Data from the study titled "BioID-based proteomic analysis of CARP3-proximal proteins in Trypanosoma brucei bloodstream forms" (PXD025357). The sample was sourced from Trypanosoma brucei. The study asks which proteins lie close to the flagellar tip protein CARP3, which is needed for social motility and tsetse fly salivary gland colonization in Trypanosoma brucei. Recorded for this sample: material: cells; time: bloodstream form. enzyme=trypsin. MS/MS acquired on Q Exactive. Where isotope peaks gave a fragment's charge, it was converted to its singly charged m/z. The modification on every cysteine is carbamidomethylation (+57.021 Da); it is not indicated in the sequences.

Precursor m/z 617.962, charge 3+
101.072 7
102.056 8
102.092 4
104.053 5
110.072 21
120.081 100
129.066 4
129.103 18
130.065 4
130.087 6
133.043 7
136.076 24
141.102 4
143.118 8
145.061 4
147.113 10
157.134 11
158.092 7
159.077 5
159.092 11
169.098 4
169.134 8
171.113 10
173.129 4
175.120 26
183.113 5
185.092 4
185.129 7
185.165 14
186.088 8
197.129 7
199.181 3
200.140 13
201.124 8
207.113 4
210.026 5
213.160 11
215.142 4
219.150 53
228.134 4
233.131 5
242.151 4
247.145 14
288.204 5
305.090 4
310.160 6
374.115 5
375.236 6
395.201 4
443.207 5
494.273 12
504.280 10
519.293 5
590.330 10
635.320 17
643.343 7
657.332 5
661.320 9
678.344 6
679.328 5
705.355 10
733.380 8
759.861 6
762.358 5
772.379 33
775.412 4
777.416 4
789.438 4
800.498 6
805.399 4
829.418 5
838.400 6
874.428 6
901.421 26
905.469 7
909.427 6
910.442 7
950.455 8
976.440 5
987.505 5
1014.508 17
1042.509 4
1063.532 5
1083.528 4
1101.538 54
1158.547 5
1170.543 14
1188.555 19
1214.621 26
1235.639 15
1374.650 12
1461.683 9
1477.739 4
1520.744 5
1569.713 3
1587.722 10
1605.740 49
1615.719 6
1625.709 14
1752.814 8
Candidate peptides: {"VFSGSCLSLEHMETVR": "99%"}
PTMs: only the fixed ones
Intensity explained: 52%
Cleavages seen: 14 of 15
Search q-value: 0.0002
From protein: NAD-dependent epimerase/dehydratase domain-containing protein (Tb04.2L9.850, Q581S7)
Protein positions: 4-19
Precursor neutral mass: 1850.864 Da
Fragment ions:
- 102.06: imm E
- 104.05: imm M
- 110.07: imm H
- 120.08: imm F
- 133.04: imm C(cam)
- 145.06: internal SG
- 158.09: y1-NH3
- 173.13: internal LS-CO
- 175.12: y1
- 183.11: internal LS-H2O
- 201.12: internal LS
- 219.15: a2
- 247.15: b2
- 305.09: internal GSC
- 375.24: y3
- 504.28: y4
- 635.32: y5
- 759.86: y13++
- 772.38: y6
- 901.42: y7
- 1014.51: y8
- 1083.53: y9-H2O
- 1101.54: y9
- 1214.62: y10
- 1374.65: y11
- 1461.68: y12
- 1587.72: y14-H2O
- 1605.74: y14
- 1752.81: y15